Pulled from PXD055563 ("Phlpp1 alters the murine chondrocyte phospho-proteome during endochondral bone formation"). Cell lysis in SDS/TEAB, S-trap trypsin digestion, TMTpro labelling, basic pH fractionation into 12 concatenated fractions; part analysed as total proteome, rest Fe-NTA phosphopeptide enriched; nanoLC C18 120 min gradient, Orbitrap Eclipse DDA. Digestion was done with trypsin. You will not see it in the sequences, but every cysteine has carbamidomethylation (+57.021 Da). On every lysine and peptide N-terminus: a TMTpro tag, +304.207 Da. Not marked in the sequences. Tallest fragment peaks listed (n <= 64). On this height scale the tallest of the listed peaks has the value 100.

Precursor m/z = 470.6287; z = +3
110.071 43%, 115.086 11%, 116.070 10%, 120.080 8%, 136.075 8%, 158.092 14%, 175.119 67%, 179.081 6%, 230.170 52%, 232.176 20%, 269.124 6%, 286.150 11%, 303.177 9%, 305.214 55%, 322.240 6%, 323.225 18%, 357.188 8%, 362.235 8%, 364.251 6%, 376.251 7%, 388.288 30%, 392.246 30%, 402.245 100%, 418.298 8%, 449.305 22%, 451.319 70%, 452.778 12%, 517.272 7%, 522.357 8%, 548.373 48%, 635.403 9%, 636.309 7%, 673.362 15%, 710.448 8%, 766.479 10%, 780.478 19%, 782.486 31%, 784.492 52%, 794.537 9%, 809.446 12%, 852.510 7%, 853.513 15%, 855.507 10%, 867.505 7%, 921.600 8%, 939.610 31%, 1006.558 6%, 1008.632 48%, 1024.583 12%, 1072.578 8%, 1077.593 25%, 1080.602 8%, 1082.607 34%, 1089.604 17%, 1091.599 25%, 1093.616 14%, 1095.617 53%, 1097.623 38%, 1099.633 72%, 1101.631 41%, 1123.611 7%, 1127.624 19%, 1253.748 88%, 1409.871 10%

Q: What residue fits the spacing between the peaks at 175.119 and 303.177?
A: Gap 128.058: glutamine (Q), residue mass 128.059.

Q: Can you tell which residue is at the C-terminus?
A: It is arginine (R).

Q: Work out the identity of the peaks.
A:
  175.119 y1 +R
  303.177 y2 +Q
  402.245 y3 +V
  517.272 y4 +D
  673.362 y6 +GV
  794.537 b2 +KG
  1008.632 b4 +VD
  158.092 y1-NH3
  286.150 y2-NH3
  1409.871 prec
  305.214 intact tag

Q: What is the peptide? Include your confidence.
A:
#1 KGVDVQR - very high, 99%